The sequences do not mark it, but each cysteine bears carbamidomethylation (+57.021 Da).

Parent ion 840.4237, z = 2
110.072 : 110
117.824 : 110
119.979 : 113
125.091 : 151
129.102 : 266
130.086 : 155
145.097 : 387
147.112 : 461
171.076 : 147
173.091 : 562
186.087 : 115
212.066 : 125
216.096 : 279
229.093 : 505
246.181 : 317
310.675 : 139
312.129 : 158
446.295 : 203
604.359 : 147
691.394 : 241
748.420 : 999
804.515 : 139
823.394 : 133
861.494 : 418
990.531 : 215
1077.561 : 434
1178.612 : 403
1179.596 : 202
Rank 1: TANNTTSEIGSSASLVK (prob. 99%)
Mods: none | Theoretical neutral mass: 1678.8374 Da | Precursor mass error: -2.7 ppm | Intensity explained: 80% | Bond coverage: 11 of 16 | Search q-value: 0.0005 | Precursor neutral mass: 1678.833 Da
Interpreted peaks: {"y1-H2O": 129.102, "y1-NH3": 130.086, "a2": 145.097, "y1": 147.112, "b2": 173.091, "int(AN)": 186.087, "int(NT)": 216.096, "int(NN)": 229.093, "y2": 246.181, "y4": 446.295, "y6": 604.359, "y7": 691.394, "y8": 748.420, "y9": 861.494, "y10": 990.531, "y11": 1077.561, "y12": 1178.612}

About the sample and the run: The proteins underwent trypsin digestion. Instrument: Q Exactive, HCD.